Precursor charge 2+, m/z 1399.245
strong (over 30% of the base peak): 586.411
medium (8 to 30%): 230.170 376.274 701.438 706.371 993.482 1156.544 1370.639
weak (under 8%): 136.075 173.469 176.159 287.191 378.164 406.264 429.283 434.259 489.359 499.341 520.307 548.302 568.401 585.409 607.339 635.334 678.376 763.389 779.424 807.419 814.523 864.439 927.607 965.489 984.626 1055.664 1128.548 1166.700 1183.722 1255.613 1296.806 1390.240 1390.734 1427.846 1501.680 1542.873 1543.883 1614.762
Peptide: [+229.1629]-GFNSATGEYVDMIQAGILDPLK[+229.1629] (secure)
Modified residues: a TMT 6/10/11-plex tag on the N-terminus and a TMT 6/10/11-plex tag on K22
Molecular formula: C120[13C]8H203N27[15N]2O38S
Theoretical neutral mass: 2796.4774 Da
Bonds covered: 21 of 21
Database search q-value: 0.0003
Species: Chaetomium thermophilum
Measured neutral mass: 2796.475 Da
Fragment matches:
mz,ion
136.075,imm Y
230.170,intact tag
287.191,b1
376.274,y1
378.164,internal YVD
406.264,a2
434.259,b2
489.359,y2
520.307,a3
548.302,b3
568.401,y3-H2O
586.411,y3
607.339,a4
635.334,b4
678.376,a5
701.438,y4
706.371,b5
779.424,a6
807.419,b6
814.523,y5
864.439,b7
927.607,y6
965.489,a8
984.626,y7
993.482,b8
1055.664,y8
1128.548,a9
1156.544,b9
1166.700,y9-NH3
1183.722,y9
1255.613,b10
1296.806,y10
1370.639,b11
1390.240,p-H2O 2+
1390.734,p-NH3 2+
1427.846,y11
1501.680,b12
1542.873,y12
1543.883,y12 iso1
1614.762,b13

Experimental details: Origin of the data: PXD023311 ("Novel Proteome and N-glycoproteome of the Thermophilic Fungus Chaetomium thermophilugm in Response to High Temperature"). Organism of origin: Thermochaetoides thermophila. The sample: strain: CGMCC 3.17990; material: mycelium; medium: CCM medium; time: 3 days growth; temperature: 30, 50 and 55 °C mixed in one TMT set; fraction: 7. Digestion protease: trypsin. Fragmentation was carried out by HCD, with Q Exactive Plus as the instrument.